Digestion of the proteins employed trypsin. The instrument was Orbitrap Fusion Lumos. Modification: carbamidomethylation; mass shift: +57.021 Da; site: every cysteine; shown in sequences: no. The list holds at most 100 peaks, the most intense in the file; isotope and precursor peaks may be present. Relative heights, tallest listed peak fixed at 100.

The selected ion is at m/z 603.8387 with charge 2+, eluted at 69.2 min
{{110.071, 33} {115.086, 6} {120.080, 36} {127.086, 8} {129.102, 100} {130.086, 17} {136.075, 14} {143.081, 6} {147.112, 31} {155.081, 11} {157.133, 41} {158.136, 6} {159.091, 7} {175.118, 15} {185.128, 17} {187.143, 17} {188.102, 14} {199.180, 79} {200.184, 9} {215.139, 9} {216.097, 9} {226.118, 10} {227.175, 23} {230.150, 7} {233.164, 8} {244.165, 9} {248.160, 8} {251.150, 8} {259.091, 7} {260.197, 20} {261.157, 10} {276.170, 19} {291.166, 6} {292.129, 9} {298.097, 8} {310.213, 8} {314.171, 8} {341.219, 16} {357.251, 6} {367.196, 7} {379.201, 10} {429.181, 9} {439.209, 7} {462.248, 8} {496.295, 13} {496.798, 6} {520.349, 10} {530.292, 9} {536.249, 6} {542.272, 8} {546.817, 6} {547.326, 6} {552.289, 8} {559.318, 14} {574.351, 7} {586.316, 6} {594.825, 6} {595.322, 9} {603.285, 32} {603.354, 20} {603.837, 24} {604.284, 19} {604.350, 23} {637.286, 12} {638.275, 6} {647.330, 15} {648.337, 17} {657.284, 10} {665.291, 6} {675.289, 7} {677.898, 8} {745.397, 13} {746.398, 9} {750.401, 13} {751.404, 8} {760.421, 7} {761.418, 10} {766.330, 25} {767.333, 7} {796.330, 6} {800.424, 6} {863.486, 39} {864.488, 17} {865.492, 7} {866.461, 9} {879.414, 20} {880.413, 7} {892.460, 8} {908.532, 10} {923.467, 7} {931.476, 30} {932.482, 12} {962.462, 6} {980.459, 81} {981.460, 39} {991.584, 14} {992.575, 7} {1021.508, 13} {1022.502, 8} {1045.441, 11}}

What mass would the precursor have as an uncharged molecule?
1205.663 Da, i.e. (m/z − 1.00728) × 2.

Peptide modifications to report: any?
No, none.

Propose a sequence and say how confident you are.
{"NTKLDDLFLK": "high"}

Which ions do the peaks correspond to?
m/z 120.080: F immonium
m/z 129.102: y1-H2O
m/z 130.086: y1-NH3
m/z 147.112: y1
m/z 188.102: a2
m/z 216.097: b2
m/z 260.197: y2
m/z 496.295: y8 2+
m/z 496.798: y8 2+ 13C
m/z 520.349: y4
m/z 546.817: y9 2+
m/z 595.322: precursor-NH3 2+
m/z 603.837: precursor 2+
m/z 750.401: y6
m/z 751.404: y6 13C
m/z 863.486: y7
m/z 864.488: y7 13C
m/z 865.492: y7 13C2
m/z 991.584: y8

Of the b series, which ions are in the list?
b2.

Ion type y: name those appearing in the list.
y1, y2, y4, y6, y7, y8 and y9.